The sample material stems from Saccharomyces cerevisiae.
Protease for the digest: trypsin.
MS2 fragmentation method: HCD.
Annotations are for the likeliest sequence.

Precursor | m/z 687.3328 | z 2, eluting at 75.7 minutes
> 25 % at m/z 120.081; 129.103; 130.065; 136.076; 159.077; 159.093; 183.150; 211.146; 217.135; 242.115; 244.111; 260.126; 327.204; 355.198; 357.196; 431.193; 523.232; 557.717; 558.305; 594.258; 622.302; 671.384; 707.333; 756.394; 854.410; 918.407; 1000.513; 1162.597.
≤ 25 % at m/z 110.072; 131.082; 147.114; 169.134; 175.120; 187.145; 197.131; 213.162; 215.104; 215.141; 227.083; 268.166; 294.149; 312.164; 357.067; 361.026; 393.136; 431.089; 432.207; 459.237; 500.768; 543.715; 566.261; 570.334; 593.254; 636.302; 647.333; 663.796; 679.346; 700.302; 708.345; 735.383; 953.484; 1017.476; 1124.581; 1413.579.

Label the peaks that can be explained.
{"imm. F": 120.081, "y1-H2O": 129.103, "y1": 147.114, "imm. W": 159.093, "b2": 244.111, "y2": 294.149, "b3": 357.196, "y6-CH4SO": 636.302, "y6": 700.302, "y8-CH4SO": 854.410, "y8": 918.407, "y9-CH4SO": 953.484, "y9": 1017.476}

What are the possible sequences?
WGLVFAGFSDM(+15.99)K [firm, 99%]

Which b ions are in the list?
b2 and b3.

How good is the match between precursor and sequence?
The theoretical m/z is 687.3316, which gives an error of +1.8 ppm.